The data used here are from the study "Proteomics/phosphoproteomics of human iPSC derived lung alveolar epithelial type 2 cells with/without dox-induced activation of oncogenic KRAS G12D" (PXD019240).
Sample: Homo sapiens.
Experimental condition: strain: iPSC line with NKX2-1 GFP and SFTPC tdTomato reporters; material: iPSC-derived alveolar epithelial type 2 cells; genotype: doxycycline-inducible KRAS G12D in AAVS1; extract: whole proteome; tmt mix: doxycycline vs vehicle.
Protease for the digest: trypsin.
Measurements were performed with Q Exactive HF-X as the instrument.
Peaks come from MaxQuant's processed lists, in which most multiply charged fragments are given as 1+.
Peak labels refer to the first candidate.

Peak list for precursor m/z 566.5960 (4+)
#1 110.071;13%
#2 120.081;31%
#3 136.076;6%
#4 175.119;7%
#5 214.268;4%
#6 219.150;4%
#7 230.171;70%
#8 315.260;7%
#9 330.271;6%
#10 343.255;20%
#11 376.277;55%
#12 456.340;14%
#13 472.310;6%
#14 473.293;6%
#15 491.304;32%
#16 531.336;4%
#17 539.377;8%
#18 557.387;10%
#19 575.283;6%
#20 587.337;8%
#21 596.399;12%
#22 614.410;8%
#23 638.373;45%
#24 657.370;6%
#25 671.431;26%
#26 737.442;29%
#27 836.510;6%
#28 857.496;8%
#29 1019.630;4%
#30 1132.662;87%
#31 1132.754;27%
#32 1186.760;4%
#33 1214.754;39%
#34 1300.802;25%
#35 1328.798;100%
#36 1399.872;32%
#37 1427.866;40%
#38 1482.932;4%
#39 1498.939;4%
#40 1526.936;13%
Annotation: y1 (376.277); y2 (491.304); y3 (638.373); y4 (737.442); y5 (836.510); b1 (343.255); b2 (456.340); b3 (557.387); b4 (614.410); b5 (671.431); b7 (857.496); b8 (1214.754); b9 (1328.798); b10 (1427.866); b11 (1526.936); y2-H2O (473.293); b3-H2O (539.377); b4-H2O (596.399); a1 (315.260); a8 (1186.760); a9 (1300.802); a10 (1399.872); a11 (1498.939); int. K[TMT6plex]N (472.310); int. DK[TMT6plex]N (587.337); imm(F) (120.081); intact tag (230.171)
Possible peptides:
1. [TMT6plex]-ILTGGADK[TMT6plex]NVVVFDK[TMT6plex]: confident, 99%
Modified residues: a TMT 6/10/11-plex tag on the N-terminus, a TMT 6/10/11-plex tag on K8 and a TMT 6/10/11-plex tag on K15; Elemental formula: C95[13C]12H178N21[15N]3O28; Monoisotopic mass: 2262.3556 Da; Precursor error: -0.3 ppm; Taxon: Homo sapiens; Residues the ladder does not order: A6-D7